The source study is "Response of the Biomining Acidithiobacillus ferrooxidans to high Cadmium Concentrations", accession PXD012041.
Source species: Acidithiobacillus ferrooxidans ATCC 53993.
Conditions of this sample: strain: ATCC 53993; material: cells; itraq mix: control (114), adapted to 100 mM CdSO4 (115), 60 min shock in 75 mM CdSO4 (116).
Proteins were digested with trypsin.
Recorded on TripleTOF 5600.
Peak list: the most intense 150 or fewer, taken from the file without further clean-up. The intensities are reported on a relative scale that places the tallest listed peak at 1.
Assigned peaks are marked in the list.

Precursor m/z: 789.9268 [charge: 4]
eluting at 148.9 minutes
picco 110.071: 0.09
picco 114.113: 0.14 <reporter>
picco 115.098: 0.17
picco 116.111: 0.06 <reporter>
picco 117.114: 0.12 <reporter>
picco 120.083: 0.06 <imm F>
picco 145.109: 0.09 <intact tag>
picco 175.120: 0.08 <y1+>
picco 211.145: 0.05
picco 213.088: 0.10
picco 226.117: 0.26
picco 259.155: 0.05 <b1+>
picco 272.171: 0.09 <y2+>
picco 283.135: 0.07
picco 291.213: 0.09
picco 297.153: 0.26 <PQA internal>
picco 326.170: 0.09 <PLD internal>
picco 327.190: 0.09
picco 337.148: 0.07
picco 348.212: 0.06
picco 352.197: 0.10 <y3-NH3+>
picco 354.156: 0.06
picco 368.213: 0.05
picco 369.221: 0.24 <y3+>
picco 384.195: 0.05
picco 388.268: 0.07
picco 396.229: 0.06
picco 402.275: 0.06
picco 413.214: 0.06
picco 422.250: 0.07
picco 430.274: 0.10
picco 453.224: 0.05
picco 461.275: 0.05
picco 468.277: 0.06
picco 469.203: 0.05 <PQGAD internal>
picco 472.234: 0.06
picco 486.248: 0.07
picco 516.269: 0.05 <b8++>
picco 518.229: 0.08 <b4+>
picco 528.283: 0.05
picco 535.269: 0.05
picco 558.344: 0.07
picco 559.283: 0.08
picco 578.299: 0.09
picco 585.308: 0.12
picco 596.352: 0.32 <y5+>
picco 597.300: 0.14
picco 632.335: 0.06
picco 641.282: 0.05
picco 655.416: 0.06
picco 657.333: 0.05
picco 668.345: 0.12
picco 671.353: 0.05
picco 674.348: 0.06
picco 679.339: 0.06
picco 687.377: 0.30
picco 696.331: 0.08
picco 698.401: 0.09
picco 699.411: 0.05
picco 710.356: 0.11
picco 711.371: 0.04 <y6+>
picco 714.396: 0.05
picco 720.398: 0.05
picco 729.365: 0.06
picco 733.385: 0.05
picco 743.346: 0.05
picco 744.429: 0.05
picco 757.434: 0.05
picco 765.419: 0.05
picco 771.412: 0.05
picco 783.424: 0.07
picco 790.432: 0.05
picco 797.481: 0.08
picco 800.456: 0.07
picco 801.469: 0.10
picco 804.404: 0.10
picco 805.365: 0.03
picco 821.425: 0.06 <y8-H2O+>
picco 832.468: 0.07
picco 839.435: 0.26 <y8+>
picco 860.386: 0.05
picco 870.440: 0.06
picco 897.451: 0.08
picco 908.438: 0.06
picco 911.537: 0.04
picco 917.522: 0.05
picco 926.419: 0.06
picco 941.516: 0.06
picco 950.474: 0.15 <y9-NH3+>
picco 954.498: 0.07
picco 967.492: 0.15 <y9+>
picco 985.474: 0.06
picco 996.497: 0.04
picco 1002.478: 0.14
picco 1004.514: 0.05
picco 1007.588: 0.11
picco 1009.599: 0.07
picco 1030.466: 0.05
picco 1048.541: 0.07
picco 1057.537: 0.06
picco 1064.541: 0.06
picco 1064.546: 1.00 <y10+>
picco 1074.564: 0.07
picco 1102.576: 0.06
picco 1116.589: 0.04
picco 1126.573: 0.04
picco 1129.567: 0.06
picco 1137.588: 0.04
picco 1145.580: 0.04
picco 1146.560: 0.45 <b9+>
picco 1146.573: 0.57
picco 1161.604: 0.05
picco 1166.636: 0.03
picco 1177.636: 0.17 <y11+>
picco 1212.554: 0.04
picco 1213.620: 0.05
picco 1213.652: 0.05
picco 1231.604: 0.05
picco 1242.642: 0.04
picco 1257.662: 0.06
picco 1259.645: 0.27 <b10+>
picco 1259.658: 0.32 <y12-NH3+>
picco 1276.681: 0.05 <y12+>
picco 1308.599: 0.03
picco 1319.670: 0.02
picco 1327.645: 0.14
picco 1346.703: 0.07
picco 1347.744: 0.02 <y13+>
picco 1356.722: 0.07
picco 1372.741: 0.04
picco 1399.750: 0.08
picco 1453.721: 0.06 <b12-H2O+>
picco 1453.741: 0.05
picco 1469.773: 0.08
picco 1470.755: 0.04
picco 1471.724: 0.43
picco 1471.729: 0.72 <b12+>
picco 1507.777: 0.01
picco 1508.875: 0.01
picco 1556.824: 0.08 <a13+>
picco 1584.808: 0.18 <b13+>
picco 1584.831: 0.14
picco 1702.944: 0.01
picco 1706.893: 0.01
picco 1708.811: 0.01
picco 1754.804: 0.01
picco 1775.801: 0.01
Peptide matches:
* (+144.10)-NSGDRFPLDIPDIPQAVLPQGADQVPPR, almost certain, 99%
Calculated monoisotopic mass: 3155.6485 Da; Precursor mass error: +9.4 ppm; Backbone bonds with an ion: 18 of 27; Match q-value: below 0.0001; Organism: Acidithiobacillus ferrooxidans; Neutral mass: 3155.678 Da; Residues whose order the peaks leave open: S2-D4, R5-L8, P11-D12, P14-Q15, G21-A22, Q24-V25